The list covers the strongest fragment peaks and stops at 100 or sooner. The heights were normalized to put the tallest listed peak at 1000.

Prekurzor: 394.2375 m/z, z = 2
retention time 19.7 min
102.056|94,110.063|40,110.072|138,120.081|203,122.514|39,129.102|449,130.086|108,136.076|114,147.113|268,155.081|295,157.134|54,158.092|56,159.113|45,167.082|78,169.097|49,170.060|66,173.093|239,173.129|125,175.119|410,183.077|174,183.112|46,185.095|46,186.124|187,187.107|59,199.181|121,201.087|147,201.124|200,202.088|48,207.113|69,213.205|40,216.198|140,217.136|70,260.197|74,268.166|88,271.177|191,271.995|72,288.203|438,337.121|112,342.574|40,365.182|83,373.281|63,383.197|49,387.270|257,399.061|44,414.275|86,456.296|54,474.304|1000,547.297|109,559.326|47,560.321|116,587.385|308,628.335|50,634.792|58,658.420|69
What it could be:
1) EALSVLR (very strong)
Elemental formula: C34H62N10O11
Calculated monoisotopic mass: 786.4600 Da
Mass error: +0.6 ppm
Explained intensity: 53%
Cleavages seen: 6 of 6
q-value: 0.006
Organism: Anncaliia algerae
Identified fragments:
mz,ion
175.119,y1
288.203,y2
387.270,y3
474.304,y4
587.385,y5
658.420,y6
201.087,b2
158.092,y1-NH3
271.177,y2-NH3
456.296,y4-H2O
183.077,b2-H2O
383.197,b4-H2O
102.056,a1
173.093,a2
159.113,internal-SV-CO
169.097,internal-SV-H2O
173.129,internal-LS-CO
183.112,internal-LS-H2O
187.107,internal-SV
201.124,internal-LS

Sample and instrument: The sample under study is from Anncaliia algerae. Proteins were subjected to digestion with trypsin. The fragmentation method was HCD, and the measurements were made on Q Exactive HF.